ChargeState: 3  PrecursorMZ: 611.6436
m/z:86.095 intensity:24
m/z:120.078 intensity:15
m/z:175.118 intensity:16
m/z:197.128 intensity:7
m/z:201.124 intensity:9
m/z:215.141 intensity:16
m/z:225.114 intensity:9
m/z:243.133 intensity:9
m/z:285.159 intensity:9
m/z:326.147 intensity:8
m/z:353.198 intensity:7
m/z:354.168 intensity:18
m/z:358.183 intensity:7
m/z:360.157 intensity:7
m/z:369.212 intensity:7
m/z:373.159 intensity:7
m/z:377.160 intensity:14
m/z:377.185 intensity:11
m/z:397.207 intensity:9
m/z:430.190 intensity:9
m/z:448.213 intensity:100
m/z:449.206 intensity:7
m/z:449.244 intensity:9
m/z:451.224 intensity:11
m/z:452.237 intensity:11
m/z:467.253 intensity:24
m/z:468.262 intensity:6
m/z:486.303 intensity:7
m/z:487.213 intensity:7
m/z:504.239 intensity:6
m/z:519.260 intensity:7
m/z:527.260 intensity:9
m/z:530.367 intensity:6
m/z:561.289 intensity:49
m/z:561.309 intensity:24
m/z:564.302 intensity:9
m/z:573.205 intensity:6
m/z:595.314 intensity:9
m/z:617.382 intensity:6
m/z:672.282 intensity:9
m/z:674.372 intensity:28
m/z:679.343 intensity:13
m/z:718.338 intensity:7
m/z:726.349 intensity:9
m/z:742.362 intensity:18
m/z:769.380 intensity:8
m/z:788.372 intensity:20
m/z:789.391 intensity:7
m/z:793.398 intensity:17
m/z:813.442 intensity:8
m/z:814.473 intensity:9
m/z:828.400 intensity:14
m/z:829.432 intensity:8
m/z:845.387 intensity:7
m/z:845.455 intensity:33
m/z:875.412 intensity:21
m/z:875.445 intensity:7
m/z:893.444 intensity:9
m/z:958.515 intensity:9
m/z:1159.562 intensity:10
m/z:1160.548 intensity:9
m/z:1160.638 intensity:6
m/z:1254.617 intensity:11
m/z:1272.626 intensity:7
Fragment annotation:
| m/z | ion |
|---|---|
| 448.213 | y4 |
| 561.289 | y5 |
| 845.455 | y8 |
| 674.372 | y6 |
| 86.095 | L/I immonium |
| 467.253 | b4-H2O |
| 875.412 | b7 |
| 354.168 | b3-H2O |
| 742.362 | b6-H2O |
| 175.118 | y1 |
| 215.141 | a2 |
| 120.078 | F immonium |
| 1254.617 | b11-H2O |
| 377.185 | y3 |
| 1159.562 | b10 |
| 958.515 | y9 |
| 595.314 | b5-H2O |
| 243.133 | b2 |
| 360.157 | y3-NH3 |
| 1272.626 | b11 |
| 504.239 | int LQFD |
Match: ELELQFDLGNLLASDR
Est. probability: 0.99
Modified residues: none; Elemental formula: C80H129N21O28; Precursor error: -12.3 ppm; Share of listed intensity explained: 53%; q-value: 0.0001; Precursor neutral mass: 1831.909 Da; Order not shown by the fragments: E1-L2, E3-D7, G9-N10, S14-D15

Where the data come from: Source species: Homo sapiens. Sample conditions: strain: 201B7 induced pluripotent stem cell line (passage 32); material: cell lysate tryptic digest. The protein sample was treated with trypsin for digestion. The mass spectrometer was TripleTOF 5600.